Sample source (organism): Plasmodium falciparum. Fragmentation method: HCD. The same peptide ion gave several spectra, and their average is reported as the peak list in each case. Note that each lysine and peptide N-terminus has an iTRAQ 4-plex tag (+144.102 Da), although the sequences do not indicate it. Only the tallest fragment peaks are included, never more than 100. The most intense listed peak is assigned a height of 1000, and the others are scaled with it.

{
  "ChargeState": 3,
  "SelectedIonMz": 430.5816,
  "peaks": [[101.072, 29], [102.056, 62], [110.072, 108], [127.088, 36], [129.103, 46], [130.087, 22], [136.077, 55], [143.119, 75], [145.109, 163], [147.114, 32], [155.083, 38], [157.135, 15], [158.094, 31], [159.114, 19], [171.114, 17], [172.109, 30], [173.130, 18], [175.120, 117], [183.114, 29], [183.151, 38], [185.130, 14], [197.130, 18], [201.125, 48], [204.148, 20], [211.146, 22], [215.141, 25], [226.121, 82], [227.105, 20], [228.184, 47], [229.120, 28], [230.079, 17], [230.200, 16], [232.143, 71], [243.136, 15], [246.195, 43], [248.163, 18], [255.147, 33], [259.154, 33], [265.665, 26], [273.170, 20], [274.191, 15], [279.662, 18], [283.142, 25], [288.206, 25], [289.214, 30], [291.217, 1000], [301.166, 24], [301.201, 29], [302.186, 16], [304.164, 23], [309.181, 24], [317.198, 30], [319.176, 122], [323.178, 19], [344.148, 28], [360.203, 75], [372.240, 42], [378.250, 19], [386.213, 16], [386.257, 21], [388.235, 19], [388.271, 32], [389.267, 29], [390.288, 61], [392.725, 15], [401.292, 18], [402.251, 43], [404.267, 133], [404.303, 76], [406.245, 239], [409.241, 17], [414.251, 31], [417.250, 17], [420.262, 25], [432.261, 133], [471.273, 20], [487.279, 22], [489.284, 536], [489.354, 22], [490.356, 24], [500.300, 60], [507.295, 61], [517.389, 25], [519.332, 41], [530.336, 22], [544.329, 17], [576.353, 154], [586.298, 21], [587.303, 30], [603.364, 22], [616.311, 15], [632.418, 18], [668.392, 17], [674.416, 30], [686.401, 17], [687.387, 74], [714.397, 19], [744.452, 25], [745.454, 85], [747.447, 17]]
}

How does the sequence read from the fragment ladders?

The precursor appears at m/z 430.5816 with charge 3+; its neutral mass is 1288.723 Da.

y series, C-terminal residue first, counted from water plus a proton (19.018):
y1 291.217: +272.199 = K(+144.10)
y2 406.245: +115.028 = D
y3 519.332: +113.087 = L/I
y4 576.353: +57.021 = G
Difference between MH+ and the last y ion: 713.38 = unidentified residues

Stepping through the b ions from the N-terminus, beginning from a proton (1.007):
b1 232.143: +231.136 = S with the terminal +144.10
b2 319.176: +87.033 = S
b3 432.261: +113.085 = L/I
b4 489.284: +57.023 = G
b6 714.397: +225.113 = a mass that would fit P + Q

Combined: SSLG<225.113>GLDK. These steps give only the mass of each gap. Mass does not tell L from I, so L stands for either.

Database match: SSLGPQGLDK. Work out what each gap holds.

The gap of 225.113 is PQ, calculated 225.111.
The whole peptide comes to 1288.723 Da, against 1288.723 measured.

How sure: 0.99
Marked peaks:
y1	291.217
y2	406.245
y3	519.332
y4	576.353
b1	232.143
b2	319.176
b3	432.261
b4	489.284
b6	714.397
y1-17	274.191
y2-18	388.235
y5-18	686.401
y5-17	687.387
y6-17^2+	392.725
b2-18	301.166
b3-18	414.251
b4-18	471.273
a1	204.148
a3	404.267
internal GP-28	127.088
internal LG-28	143.119
internal GP	155.083
internal LG	171.114
internal SL-28	173.130
internal SL-18	183.114
internal SL	201.125
internal PQ	226.121
internal LD	229.120
internal GPQ	283.142
imm Q	101.072
cleaved tag	145.109